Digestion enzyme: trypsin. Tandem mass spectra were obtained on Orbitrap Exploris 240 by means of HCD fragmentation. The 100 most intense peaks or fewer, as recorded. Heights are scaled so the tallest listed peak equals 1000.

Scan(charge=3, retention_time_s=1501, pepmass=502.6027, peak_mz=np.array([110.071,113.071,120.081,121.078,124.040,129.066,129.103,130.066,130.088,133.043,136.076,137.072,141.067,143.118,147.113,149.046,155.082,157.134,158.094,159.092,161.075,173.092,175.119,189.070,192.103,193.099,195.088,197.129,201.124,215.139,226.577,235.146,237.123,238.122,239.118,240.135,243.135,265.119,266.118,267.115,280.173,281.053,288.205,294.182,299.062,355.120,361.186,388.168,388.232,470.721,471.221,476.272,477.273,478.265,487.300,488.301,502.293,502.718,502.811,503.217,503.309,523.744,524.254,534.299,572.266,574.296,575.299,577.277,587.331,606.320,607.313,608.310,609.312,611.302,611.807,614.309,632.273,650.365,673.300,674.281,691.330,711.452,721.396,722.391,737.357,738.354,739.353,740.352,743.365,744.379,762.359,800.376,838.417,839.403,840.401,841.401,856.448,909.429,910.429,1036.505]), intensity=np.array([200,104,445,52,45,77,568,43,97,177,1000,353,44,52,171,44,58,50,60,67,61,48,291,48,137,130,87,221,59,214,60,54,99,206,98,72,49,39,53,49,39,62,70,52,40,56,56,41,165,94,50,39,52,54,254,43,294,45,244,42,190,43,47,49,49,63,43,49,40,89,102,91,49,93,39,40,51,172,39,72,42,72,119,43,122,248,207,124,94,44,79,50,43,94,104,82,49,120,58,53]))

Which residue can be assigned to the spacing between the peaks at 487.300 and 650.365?
The two peaks differ by 163.065; this matches tyrosine (Y), residue mass 163.063.

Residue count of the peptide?
Residues: 13.

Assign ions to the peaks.
mz,ion
175.119,y1 +R
388.232,y3 +NV
487.300,y4 +V
650.365,y5 +Y
721.396,y6 +A
1036.505,y9 +EGE
243.135,b2 +IE
856.448,b8
158.094,y1-NH3
215.139,a2
136.076,imm(Y)
488.301,y4 isotope

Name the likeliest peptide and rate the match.
1) IEKVEGEAYVNVR - 0.99

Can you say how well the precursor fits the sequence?
From the calculated m/z, 502.6035, an error of -1.5 ppm follows.

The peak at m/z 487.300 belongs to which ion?
For m/z 487.300, the assignment is y4: the last 4 residues (VNVR), charge 1+.

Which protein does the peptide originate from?
Aha1 domain-containing protein (MEC18.18, Q9LHL7), residues 63 to 75; it is shared, with other genes numbering 2.